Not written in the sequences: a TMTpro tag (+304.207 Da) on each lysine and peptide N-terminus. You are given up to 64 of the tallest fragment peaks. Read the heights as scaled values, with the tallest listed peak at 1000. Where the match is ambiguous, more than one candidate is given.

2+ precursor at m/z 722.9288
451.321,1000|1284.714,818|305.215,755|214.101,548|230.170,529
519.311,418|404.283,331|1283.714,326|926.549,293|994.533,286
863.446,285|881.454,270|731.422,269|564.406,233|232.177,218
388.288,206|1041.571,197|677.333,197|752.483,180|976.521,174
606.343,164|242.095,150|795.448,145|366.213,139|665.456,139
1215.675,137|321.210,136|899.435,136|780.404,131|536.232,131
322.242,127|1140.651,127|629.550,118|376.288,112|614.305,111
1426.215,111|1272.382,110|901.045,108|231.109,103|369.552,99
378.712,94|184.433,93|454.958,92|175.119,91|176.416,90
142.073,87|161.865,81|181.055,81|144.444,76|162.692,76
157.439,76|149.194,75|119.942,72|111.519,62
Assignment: VDSSSTIK
Probability: 99%
Elemental formula: C50[13C]14H111N11[15N]4O21
Theoretical neutral mass: 1443.8430 Da
Precursor error: +0.0 ppm
Intensity explained: 44%
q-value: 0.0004
Peak assignments:
- 305.215: intact tag
- 376.288: a1
- 404.283: b1
- 451.321: y1
- 519.311: b2
- 564.406: y2
- 606.343: b3
- 665.456: y3
- 752.483: y4
- 780.404: b5
- 863.446: b6-H2O
- 881.454: b6
- 926.549: y6
- 976.521: b7-H2O
- 994.533: b7
- 1041.571: y7

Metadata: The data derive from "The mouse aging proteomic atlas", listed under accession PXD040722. Sample organism: Mus musculus. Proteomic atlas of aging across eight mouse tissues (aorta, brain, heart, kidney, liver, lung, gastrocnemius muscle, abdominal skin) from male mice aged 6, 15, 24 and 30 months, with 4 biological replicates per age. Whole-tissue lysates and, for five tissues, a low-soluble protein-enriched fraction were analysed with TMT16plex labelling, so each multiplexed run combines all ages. Conditions of this sample: strain: C57BL/6J; genotype: wild type; mixed in run: ages 6, 15, 24 and 30 months. Proteolysis was carried out with trypsin. Instrument | Orbitrap Fusion Lumos.